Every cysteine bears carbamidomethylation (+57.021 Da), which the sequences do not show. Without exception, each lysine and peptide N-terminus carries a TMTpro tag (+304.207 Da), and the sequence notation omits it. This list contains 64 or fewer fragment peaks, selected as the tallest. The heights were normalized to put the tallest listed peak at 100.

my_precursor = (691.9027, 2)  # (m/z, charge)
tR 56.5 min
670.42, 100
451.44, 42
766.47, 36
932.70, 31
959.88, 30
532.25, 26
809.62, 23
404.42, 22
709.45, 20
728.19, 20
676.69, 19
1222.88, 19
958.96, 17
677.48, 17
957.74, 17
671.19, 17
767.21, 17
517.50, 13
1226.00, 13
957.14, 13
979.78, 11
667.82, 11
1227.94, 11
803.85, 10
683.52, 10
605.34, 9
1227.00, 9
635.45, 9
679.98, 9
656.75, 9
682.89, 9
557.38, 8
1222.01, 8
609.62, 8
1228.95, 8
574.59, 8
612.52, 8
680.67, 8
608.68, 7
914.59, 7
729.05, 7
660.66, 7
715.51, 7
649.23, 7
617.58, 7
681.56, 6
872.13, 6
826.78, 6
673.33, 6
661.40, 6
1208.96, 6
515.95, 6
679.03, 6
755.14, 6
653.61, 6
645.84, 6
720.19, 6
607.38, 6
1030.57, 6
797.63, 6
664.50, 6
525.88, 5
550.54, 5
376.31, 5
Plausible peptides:
1. VTYVVIGDGR [75%]
Observed mass: 1381.791 Da
Fragment annotation:
m/z 376.31: a1
m/z 404.42: b1 or y4
m/z 517.50: y5
m/z 682.89: precursor-H2O(2+)
m/z 715.51: y7
m/z 979.78: y9 or b6
m/z 1208.96: b9

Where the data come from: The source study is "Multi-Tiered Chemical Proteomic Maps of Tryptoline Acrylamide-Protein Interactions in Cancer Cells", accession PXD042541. In terms of species, the sample is from Homo sapiens. Proteins were subjected to digestion with trypsin. Fragment ions were generated by CID. Fragment m/z values are accurate only to about 0.5.